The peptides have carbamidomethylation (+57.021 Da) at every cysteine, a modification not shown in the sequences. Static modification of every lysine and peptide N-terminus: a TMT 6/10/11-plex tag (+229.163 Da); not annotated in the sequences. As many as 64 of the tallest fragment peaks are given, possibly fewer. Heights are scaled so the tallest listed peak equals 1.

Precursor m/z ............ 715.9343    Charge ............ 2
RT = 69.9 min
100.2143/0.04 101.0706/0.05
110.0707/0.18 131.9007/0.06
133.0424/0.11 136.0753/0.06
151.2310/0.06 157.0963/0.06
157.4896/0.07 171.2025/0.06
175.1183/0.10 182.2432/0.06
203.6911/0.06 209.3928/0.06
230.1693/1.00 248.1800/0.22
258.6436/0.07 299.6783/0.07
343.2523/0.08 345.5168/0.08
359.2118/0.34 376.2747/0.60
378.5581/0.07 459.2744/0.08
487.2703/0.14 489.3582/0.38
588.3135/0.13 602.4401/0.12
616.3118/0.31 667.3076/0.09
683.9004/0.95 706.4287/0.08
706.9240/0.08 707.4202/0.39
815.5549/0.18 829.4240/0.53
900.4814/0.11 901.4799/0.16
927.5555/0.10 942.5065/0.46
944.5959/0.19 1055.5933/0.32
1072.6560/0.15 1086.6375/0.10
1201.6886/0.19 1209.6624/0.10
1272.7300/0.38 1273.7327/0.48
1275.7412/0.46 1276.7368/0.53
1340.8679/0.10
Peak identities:
mz,ion
230.1693,cleaved tag
376.2747,y1
829.4240,b5
942.5065,b6
707.4202,precursor-NH3^2
489.3582,y2
359.2118,b1
1055.5933,b7
616.3118,b3
944.5959,y6
815.5549,y5
1072.6560,y7
487.2703,b2
588.3135,a3
602.4401,y3
706.9240,precursor-H2O^2
459.2744,a2
101.0706,imm. Q
Candidate sequences:
#1 EQEVNILK: 99%
Modifications: only the fixed ones; Molecular formula: C58[13C]8H113N13[15N]2O19; Monoisotopic mass: 1429.8546 Da; Intensity explained: 50%; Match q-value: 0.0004; From protein: Myosin-9 (MYH9, A0ABI7YXZ1); Taxon: Felis catus

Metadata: Sample source (organism): Felis catus. The digest was prepared with trypsin. The data come from Orbitrap Fusion Lumos.